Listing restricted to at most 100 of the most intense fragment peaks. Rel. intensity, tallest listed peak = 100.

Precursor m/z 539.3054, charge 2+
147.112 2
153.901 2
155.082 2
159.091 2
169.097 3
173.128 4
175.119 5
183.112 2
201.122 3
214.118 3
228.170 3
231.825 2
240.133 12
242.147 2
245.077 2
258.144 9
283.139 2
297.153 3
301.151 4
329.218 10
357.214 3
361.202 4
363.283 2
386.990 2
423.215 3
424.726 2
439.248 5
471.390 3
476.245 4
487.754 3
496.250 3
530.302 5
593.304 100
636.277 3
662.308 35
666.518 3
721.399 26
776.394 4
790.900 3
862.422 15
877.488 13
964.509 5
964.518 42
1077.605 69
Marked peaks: 173.128 is a2, 175.119 is y1, 183.112 is b2-H2O, 201.122 is b2, 228.170 is internal VK, 240.133 is b3-H2O, 258.144 is b3, 297.153 is y5^2+, 329.218 is a4, 357.214 is b4, 361.202 is y6^2+, 439.248 is y8^2+, 496.250 is y4, 530.302 is prec-H2O^2+, 593.304 is y5, 721.399 is y6, 877.488 is y8, 964.518 is y9, 1077.605 is prec
Possible sequences:
1. LSGVKPTGYR 0.99
PTMs: none; Molecular formula: C48H80N14O14; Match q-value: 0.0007; Specificity: one end was not made by the enzyme

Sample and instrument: In terms of species, the sample is from Homo sapiens. Conditions of this sample: strain: LS174T; material: colon epithelial cell line. Protein cleavage by trypsin. Analysis was carried out on Q Exactive. Fragment peaks have been charge-reduced to 1+ wherever their charge could be determined.